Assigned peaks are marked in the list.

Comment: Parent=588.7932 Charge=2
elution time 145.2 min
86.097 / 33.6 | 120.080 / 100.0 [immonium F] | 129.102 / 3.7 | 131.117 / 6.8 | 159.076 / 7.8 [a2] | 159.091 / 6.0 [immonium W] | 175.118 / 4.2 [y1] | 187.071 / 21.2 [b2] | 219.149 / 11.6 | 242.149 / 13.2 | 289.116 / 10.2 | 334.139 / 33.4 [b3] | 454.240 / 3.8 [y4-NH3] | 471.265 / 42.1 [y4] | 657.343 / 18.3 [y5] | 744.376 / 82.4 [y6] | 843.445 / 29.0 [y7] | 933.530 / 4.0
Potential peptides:
- DAFVSWPQAR (prob. 99%)
Modified residues: none | Elemental formula: C54H77N15O15 | Precursor error: -0.4 ppm | Backbone bonds with an ion: 6 of 9 | Measured neutral mass: 1175.572 Da | Order not shown by the fragments: D1-A2, P7-A9

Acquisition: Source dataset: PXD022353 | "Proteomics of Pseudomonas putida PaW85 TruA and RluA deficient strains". The sample was prepared from Pseudomonas putida KT2440. Recorded for this sample: strain: PaW85 (KT2440 isogenic); material: whole cells; genotype: rluA deletion; medium: M9 glucose + casamino acids; time: mid-log phase. The protein sample was treated with trypsin for digestion. The instrument used was LTQ Orbitrap XL.